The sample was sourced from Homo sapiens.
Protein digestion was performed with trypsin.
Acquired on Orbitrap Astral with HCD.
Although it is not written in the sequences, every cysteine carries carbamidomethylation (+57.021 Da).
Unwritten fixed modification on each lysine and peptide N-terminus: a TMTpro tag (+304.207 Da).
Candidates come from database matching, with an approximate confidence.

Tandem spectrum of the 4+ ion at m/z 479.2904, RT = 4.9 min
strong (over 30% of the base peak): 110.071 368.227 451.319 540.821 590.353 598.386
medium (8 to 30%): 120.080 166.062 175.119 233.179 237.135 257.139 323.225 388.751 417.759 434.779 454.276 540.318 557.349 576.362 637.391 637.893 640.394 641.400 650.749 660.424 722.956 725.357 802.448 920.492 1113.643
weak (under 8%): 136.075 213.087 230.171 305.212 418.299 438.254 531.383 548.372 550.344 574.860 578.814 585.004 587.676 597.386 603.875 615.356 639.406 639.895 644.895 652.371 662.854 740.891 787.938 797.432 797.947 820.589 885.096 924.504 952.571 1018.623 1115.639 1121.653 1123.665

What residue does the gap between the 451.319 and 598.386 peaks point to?
The gap is 147.067, which matches phenylalanine (F), residue mass 147.068.

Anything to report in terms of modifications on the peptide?
None to report.

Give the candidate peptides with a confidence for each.
KMPDVHFK
Reliability: 0.99

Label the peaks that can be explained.
110.07 [imm H] | 120.08 [imm F] | 213.09 [PD internal] | 237.14 [VH internal] | 305.21 [tag ion] | 368.23 [y3++] | 417.76 [y4++] | 434.78 [b2++] | 451.32 [y1] | 540.82 [b4++] | 590.35 [b5++] | 598.39 [y2]

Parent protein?
Neuroblast differentiation-associated protein AHNAK (AHNAK, Q09666), residues 4508 to 4515.

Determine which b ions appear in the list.
b2, b4 and b5.

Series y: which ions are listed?
y1, y2, y3 and y4.

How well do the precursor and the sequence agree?
That is an error of -2.8 ppm, since the calculated m/z is 479.2917.